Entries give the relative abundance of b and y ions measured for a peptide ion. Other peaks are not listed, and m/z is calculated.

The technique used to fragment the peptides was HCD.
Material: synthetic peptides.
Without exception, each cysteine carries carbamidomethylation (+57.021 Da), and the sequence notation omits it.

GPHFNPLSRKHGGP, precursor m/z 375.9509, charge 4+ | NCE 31
116.071=6196 (y1)
173.092=2502 (y2)
230.114=836 (y3)
292.140=4524 (b3)
316.851=3489 (y9(3+))
325.656=722 (b6(2+))
367.172=1033 (y4)
369.704=4285 (y7(2+))
426.246=8560 (y8(2+))
439.209=6016 (b4)
449.574=859 (y12(3+))
474.772=10000 (y9(2+))
553.252=1760 (b5)
738.401=2747 (y7)
851.485=2228 (y8)

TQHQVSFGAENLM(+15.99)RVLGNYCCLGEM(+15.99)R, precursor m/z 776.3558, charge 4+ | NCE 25
175.119=657 (y1)
230.114=392 (b2)
311.155=785 (y5(2+))
322.154=1049 (y2)
367.172=532 (b3)
391.170=1229 (y6(2+))
414.704=183 (b7(2+))
443.214=459 (b8(2+))
451.197=1021 (y3)
471.186=2357 (y7(2+))
478.733=699 (b9(2+))
495.231=635 (b4)
508.218=10000 (y4)
539.260=1316 (b14(3+))
543.254=1105 (b10(2+))
552.717=1963 (y8(2+))
572.283=502 (b15(3+))
594.299=1233 (b5)
600.276=1006 (b11(2+))
609.739=512 (y9(2+))
609.977=429 (b16(3+))
621.302=4124 (y5)
628.984=313 (b17(3+))
638.249=525 (y10(2+))
656.818=986 (b12(2+))
666.999=302 (b18(3+))
673.307=134 (y16(3+))
681.331=784 (b6)
694.791=232 (y11(2+))
721.353=3167 (b19(3+))
730.335=378 (b13(2+))
774.697=208 (b20(3+))
781.333=6196 (y6)
808.386=961 (b14(2+))
822.376=641 (y13(2+))
828.400=620 (b7)
857.920=3291 (b15(2+))
885.421=955 (b8)
895.894=1130 (y14(2+))
914.462=4714 (b16(2+))
941.364=3416 (y7)
942.973=1975 (b17(2+))
952.436=598 (y15(2+))
956.458=842 (b9)
958.437=263 (y24(3+))
999.994=4626 (b18(2+))
1009.457=937 (y16(2+))
1073.979=629 (y17(2+))
1081.526=2396 (b19(2+))
1085.501=436 (b10)
1104.427=468 (y8)
1138.008=322 (y19(2+))
1161.541=777 (b20(2+))
1199.544=240 (b11)
1241.557=453 (b21(2+))
1275.491=542 (y10)

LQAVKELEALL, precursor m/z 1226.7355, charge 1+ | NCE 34
242.150=5215 (b2)
313.187=10000 (b3)
412.255=2461 (b4)
540.350=503 (b5)
669.393=3984 (b6)
782.477=1799 (b7)
815.487=841 (y7)
911.520=1138 (b8)
982.557=1257 (b9)
1095.641=800 (b10)

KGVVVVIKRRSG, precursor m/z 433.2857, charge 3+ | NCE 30
186.124=102 (b2)
285.192=107 (b3)
319.172=71 (y3)
408.264=137 (y7(2+))
457.798=583 (y8(2+))
483.329=64 (b5)
507.333=1437 (y9(2+))
556.867=1433 (y10(2+))
585.378=10000 (y11(2+))